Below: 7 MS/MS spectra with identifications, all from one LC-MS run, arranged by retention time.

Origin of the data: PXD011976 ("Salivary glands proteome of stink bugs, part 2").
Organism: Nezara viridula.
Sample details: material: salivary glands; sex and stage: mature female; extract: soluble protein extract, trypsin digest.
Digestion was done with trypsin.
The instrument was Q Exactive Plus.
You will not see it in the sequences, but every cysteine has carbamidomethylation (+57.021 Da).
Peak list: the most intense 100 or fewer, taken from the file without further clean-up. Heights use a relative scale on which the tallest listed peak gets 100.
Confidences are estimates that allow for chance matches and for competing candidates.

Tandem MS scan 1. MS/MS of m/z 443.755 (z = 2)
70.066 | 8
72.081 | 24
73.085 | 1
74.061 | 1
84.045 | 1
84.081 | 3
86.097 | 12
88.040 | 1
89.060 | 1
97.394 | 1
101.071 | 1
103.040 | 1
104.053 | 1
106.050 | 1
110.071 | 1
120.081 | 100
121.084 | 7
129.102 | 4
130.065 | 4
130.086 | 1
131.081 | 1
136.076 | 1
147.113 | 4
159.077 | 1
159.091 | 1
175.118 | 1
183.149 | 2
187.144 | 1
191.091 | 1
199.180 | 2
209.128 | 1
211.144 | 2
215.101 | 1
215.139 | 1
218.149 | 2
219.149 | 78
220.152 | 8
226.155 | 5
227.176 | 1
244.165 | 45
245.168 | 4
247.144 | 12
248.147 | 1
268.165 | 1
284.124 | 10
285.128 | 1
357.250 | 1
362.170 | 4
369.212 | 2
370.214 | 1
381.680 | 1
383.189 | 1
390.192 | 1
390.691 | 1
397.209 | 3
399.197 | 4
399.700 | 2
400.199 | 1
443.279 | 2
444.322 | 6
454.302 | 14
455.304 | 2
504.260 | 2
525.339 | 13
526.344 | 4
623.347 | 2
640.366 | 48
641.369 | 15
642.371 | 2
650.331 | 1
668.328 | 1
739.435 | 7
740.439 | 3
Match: FVDAPLPK
Assignment confidence: 99%
Modified residues: none
Calculated monoisotopic mass: 885.4960 Da
Cleavages seen: 7 of 7
Taxon: Nezara viridula
Precursor neutral mass: 885.495 Da
Residues the ladder does not order: none
Peak labels: 70.066 imm(P), 72.081 imm(V), 73.085 imm(V) iso1, 84.081 imm(K-NH3), 86.097 imm(L/I), 88.040 imm(D), 120.081 imm(F), 121.084 imm(F) iso1, 129.102 y1-H2O+, 130.086 y1-NH3+, 147.113 y1+, 183.149 internal-PL-CO, 211.144 internal-PL, 215.101 internal-VD, 219.149 a2+, 220.152 a2+ iso1, 226.155 y2-H2O+, 244.165 y2+, 245.168 y2+ iso1, 247.144 b2+, 248.147 b2+ iso1, 284.124 internal-DAP, 285.128 internal-DAP iso1, 357.250 y3+, 362.170 b3+, 383.189 internal-VDAP, 397.209 internal-DAPL, 454.302 y4+, 455.304 y4+ iso1, 525.339 y5+, 526.344 y5+ iso1, 640.366 y6+, 641.369 y6+ iso1, 642.371 y6+ iso2, 739.435 y7+, 740.439 y7+ iso1

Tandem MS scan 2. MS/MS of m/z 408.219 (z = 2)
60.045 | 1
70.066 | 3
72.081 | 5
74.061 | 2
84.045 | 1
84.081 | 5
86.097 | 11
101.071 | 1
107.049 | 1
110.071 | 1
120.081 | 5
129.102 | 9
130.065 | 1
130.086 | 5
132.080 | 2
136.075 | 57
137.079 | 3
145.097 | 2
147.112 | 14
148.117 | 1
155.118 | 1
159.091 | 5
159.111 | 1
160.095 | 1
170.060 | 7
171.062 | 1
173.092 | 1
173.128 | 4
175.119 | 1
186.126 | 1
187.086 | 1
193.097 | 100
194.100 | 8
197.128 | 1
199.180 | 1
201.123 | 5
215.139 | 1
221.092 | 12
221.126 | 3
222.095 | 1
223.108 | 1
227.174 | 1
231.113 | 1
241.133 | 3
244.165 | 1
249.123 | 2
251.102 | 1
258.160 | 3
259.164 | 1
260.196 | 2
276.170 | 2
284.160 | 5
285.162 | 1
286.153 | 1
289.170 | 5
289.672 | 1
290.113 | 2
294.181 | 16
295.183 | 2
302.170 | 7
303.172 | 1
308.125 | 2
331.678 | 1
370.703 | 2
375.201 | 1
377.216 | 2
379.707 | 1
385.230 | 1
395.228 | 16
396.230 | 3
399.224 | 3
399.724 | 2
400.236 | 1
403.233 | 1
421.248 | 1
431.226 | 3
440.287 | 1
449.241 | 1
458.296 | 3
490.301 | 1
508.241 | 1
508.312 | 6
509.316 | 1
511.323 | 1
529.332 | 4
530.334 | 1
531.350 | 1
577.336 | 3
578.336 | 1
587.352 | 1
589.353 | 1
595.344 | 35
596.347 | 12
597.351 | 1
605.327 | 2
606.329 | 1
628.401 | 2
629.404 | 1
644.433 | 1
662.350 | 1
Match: GYSLTFK
Assignment confidence: 99%
Modified residues: none
Calculated monoisotopic mass: 814.4225 Da
Cleavages seen: 6 of 6
Taxon: Nezara viridula
Precursor neutral mass: 814.423 Da
Residues the ladder does not order: none
Peak labels: 60.045 imm(S), 74.061 imm(T), 84.081 imm(K-NH3), 86.097 imm(L/I), 120.081 imm(F), 129.102 y1-H2O+, 130.086 y1-NH3+, 136.075 imm(Y), 137.079 imm(Y) iso1, 147.112 y1+, 148.117 y1+ iso1, 173.128 internal-SL-CO, 193.097 a2+, 194.100 a2+ iso1, 197.128 internal-LT-H2O, 201.123 internal-SL, 215.139 internal-LT, 221.092 b2+, 221.126 internal-TF-CO, 222.095 b2+ iso1, 223.108 internal-YS-CO, 231.113 internal-TF-H2O, 249.123 internal-TF, 251.102 internal-YS, 276.170 y2-H2O+, 284.160 internal-SLT-H2O, 285.162 internal-SLT-H2O iso1, 289.170 y5-H2O++, 289.672 y5-H2O++ iso1, 290.113 b3-H2O+, 294.181 y2+, 295.183 y2+ iso1, 302.170 internal-SLT, 303.172 internal-SLT iso1, 308.125 b3+, 370.703 y6-H2O++, 377.216 y3-H2O+, 379.707 y6++, 395.228 y3+, 396.230 y3+ iso1, 449.241 internal-SLTF, 490.301 y4-H2O+, 508.312 y4+, 509.316 y4+ iso1, 577.336 y5-H2O+, 578.336 y5-H2O+ iso1, 595.344 y5+, 596.347 y5+ iso1, 597.351 y5+ iso2

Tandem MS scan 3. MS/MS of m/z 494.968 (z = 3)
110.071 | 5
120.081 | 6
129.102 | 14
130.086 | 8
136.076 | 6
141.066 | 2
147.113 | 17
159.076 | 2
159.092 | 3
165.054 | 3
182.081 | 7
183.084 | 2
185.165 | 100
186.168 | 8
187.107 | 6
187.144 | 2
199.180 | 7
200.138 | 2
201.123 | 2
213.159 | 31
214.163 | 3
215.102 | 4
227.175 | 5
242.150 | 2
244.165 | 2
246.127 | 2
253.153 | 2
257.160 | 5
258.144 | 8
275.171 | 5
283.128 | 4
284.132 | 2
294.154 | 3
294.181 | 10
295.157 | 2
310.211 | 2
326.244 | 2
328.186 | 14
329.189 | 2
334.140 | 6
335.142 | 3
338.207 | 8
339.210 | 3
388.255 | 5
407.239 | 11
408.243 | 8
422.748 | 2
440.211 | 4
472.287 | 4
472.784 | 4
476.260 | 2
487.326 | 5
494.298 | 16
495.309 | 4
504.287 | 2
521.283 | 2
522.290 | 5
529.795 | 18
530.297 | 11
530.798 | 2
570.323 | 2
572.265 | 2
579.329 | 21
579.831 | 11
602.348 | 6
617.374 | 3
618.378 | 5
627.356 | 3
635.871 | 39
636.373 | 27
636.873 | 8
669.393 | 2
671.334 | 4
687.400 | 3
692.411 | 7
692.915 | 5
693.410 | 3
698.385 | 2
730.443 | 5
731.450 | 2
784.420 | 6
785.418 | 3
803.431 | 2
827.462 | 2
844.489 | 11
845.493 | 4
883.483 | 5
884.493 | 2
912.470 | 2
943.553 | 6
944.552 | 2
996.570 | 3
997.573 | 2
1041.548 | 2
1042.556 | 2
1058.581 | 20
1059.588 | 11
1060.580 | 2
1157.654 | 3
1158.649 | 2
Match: VILVDVNKDVLQK
Assignment confidence: 99%
Modified residues: none
Calculated monoisotopic mass: 1481.8817 Da
Cleavages seen: 12 of 12
Taxon: Nezara viridula
Precursor neutral mass: 1481.882 Da
Residues the ladder does not order: none
Peak labels: 129.102 y1-H2O+, 130.086 y1-NH3+, 147.113 y1+, 185.165 a2+, 186.168 a2+ iso1, 187.107 internal-VD-CO, 199.180 internal-IL-CO, 213.159 b2+, 214.163 b2+ iso1, 215.102 internal-VD, 227.175 internal-IL, 242.150 internal-LQ, 244.165 y4++, 257.160 y2-H2O+, 258.144 y2-NH3+, 275.171 y2+, 326.244 b3+, 328.186 internal-LVD, 329.189 internal-LVD iso1, 388.255 y3+, 422.748 y7++, 487.326 y4+, 521.283 y9-NH3++, 529.795 y9++, 530.297 y9++ iso1, 530.798 y9++ iso2, 570.323 y10-H2O++, 579.329 y10++, 579.831 y10++ iso1, 602.348 y5+, 627.356 y11-NH3++, 635.871 y11++, 636.373 y11++ iso1, 636.873 y11++ iso2, 692.411 y12++, 692.915 y12++ iso1, 730.443 y6+, 731.450 y6+ iso1, 827.462 y7-NH3+, 844.489 y7+, 845.493 y7+ iso1, 943.553 y8+, 944.552 y8+ iso1, 996.570 b9+, 997.573 b9+ iso1, 1041.548 y9-NH3+, 1042.556 y9-NH3+ iso1, 1058.581 y9+, 1059.588 y9+ iso1, 1157.654 y10+, 1158.649 y10+ iso1

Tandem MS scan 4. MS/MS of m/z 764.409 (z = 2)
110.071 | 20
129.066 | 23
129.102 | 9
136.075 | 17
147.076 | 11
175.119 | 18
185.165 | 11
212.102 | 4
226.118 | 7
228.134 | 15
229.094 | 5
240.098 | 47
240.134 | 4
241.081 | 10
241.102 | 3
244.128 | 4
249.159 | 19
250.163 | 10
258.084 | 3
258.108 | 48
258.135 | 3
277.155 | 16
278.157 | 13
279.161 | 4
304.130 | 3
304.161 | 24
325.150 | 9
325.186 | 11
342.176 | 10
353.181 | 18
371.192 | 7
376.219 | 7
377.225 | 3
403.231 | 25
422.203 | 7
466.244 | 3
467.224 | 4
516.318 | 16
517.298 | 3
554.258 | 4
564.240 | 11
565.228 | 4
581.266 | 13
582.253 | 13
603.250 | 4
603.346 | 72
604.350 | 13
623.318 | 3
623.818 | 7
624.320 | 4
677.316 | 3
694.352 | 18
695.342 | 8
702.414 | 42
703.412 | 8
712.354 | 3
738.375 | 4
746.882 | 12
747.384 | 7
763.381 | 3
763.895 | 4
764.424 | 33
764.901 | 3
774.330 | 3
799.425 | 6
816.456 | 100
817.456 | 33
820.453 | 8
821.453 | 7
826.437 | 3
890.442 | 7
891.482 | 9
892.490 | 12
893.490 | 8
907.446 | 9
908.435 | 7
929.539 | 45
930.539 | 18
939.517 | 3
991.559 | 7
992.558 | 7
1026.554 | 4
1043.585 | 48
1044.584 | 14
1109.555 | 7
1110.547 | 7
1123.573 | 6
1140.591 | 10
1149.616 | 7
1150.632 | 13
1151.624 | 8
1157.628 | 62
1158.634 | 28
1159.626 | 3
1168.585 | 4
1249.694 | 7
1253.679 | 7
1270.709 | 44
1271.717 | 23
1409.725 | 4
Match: EQLNNLNVSLVER
Assignment confidence: 99%
Modified residues: none
Calculated monoisotopic mass: 1526.8053 Da
Cleavages seen: 11 of 12
Taxon: Nezara viridula
Precursor neutral mass: 1526.803 Da
Residues the ladder does not order: E1-Q2
Peak labels: 175.119 y1+, 228.134 internal-LN, 229.094 internal-NN, 240.098 b2-H2O+, 241.081 b2-NH3+, 241.102 b2-H2O+ iso1, 258.108 b2+, 304.161 y2+, 342.176 internal-LNN, 353.181 b3-H2O+, 371.192 b3+, 403.231 y3+, 467.224 b4-H2O+, 516.318 y4+, 581.266 b5-H2O+, 582.253 b5-NH3+, 603.346 y5+, 604.350 y5+ iso1, 694.352 b6-H2O+, 702.414 y6+, 703.412 y6+ iso1, 799.425 y7-NH3+, 816.456 y7+, 817.456 y7+ iso1, 929.539 y8+, 930.539 y8+ iso1, 1026.554 y9-NH3+, 1043.585 y9+, 1044.584 y9+ iso1, 1140.591 y10-NH3+, 1157.628 y10+, 1158.634 y10+ iso1, 1253.679 y11-NH3+, 1270.709 y11+, 1271.717 y11+ iso1

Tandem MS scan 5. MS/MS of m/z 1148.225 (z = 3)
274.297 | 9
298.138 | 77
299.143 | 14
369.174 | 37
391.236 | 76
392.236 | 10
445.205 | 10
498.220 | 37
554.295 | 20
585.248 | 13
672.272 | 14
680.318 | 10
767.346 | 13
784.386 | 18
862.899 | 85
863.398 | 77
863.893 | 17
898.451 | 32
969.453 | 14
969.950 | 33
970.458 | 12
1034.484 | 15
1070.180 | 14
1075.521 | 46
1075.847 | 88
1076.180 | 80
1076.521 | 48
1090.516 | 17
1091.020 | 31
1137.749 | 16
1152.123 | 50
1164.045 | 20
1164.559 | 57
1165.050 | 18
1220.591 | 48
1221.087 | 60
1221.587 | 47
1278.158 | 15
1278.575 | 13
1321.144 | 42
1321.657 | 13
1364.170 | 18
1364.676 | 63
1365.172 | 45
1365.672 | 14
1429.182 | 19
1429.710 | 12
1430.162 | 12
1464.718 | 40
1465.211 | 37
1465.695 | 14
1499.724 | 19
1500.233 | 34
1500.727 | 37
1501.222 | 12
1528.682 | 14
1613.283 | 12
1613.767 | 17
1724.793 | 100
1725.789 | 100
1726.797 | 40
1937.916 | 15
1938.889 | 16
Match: FAPEAAESSIIFLEGGVPVNHYNTDTEYPFK
Assignment confidence: 90%
Modified residues: none
Calculated monoisotopic mass: 3441.6405 Da
Cleavages seen: 12 of 30
Taxon: Nezara viridula
Precursor neutral mass: 3441.653 Da
Residues the ladder does not order: F1-A2, P3-E4, A5-E7, S8-I10, L13-E14, G15-V17, P18-V19, N20-D25, T26-E27, P29-K31
Peak labels: 298.138 internal-APE, 299.143 internal-APE iso1, 369.174 internal-APEA, 391.236 y3+, 392.236 y3+ iso1, 445.205 b4+, 498.220 internal-PEAAE, 554.295 y4+, 585.248 internal-PEAAES, 784.386 y6+, 862.899 y14++, 863.398 y14++ iso1, 863.893 y14++ iso2, 969.453 y17++, 1075.521 y29+++, 1075.847 y29+++ iso1, 1076.180 y29+++ iso2, 1076.521 y29+++ iso3, 1090.516 y19++, 1091.020 y19++ iso1, 1164.045 y20++, 1220.591 y21++, 1221.087 y21++ iso1, 1221.587 y21++ iso2, 1321.144 b25-H2O++, 1364.170 y24++, 1499.724 y27++, 1500.233 y27++ iso1, 1500.727 y27++ iso2, 1501.222 y27++ iso3, 1528.682 y12+, 1724.793 y14+, 1725.789 y14+ iso1, 1726.797 y14+ iso2, 1937.916 y17+

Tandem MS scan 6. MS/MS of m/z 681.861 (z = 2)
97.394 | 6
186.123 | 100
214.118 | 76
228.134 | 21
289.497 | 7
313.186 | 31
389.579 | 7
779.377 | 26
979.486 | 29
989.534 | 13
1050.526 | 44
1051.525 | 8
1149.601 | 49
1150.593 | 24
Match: NVVASILQMMEK
Assignment confidence: 90%
Modified residues: none
Calculated monoisotopic mass: 1361.7047 Da
Cleavages seen: 4 of 11
Precursor neutral mass: 1361.707 Da
Residues the ladder does not order: N1-V2, S5-I6, L7-K12
Peak labels: 186.123 a2+, 214.118 b2+, 313.186 b3+, 779.377 y6+, 979.486 y8+, 1050.526 y9+, 1051.525 y9+ iso1, 1149.601 y10+

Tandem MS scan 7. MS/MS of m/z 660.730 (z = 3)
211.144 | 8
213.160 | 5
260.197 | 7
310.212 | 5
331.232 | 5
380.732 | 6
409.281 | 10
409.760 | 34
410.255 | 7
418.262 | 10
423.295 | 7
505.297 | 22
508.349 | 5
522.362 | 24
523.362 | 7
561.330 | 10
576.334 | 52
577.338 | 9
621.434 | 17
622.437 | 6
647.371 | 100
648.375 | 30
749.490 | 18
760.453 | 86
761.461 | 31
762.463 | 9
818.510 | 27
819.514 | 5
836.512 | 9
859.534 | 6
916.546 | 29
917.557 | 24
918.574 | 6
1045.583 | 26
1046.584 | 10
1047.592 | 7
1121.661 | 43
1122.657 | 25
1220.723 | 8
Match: LPLVVVQSVEGVLAASSALK
Assignment confidence: 99%
Modified residues: none
Calculated monoisotopic mass: 1979.1667 Da
Cleavages seen: 16 of 19
Taxon: Nezara viridula
Precursor neutral mass: 1979.168 Da
Residues the ladder does not order: L1-P2, L3-V4, L19-K20
Peak labels: 211.144 b2+, 213.160 internal-LV, 260.197 y2+, 310.212 internal-PLV, 331.232 y3+, 380.732 y8++, 409.281 internal-PLVV, 418.262 y4+, 423.295 b4+, 505.297 y5+, 508.349 internal-PLVVV, 522.362 b5+, 523.362 b5+ iso1, 576.334 y6+, 577.338 y6+ iso1, 621.434 b6+, 622.437 b6+ iso1, 647.371 y7+, 648.375 y7+ iso1, 749.490 b7+, 760.453 y8+, 761.461 y8+ iso1, 762.463 y8+ iso2, 818.510 b8-H2O+, 819.514 b8-H2O+ iso1, 836.512 b8+, 859.534 y9+, 916.546 y10+, 917.557 y10+ iso1, 918.574 b9-NH3+, 1045.583 y11+, 1046.584 y11+ iso1, 1047.592 y11+ iso2, 1121.661 b11+, 1122.657 b11+ iso1, 1220.723 b12+